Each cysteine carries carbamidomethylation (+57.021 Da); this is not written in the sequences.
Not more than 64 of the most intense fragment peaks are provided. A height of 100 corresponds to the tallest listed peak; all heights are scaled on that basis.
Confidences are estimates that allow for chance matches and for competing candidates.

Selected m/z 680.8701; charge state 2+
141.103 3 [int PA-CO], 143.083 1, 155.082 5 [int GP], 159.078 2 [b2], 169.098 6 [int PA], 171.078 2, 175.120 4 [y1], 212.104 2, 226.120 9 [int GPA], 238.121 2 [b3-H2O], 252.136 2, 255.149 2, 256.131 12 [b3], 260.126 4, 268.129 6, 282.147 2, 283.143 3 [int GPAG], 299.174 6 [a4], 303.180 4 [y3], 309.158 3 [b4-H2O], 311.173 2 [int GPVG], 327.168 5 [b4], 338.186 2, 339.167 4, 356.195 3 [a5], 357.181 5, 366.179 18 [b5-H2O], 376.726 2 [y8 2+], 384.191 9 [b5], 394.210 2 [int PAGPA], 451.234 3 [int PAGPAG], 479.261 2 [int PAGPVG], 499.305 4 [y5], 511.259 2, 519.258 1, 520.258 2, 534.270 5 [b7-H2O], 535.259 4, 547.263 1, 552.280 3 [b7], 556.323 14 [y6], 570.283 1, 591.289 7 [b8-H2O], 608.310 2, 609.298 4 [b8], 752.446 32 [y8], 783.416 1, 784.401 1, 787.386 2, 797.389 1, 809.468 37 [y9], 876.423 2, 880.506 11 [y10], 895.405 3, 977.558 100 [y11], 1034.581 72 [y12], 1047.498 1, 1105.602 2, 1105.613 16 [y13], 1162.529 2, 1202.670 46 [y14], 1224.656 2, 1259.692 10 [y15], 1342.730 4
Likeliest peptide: TGPAGPAGPVGPVGAR
Match confidence: 99%
Other contenders: none found
Monoisotopic mass: 1359.7259 Da | Precursor mass error: -0.2 ppm | Intensity explained: 87% | Bonds covered: 12 of 15 | Species: Homo sapiens | Specificity: one end was not made by the enzyme | Order taken from the database: P9-V10, P12-V13, G14-A15

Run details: Species: Homo sapiens. Sample conditions: material: laser-microdissected glomeruli (FFPE kidney biopsy); clinical group: dense deposit disease. The digesting enzyme was trypsin.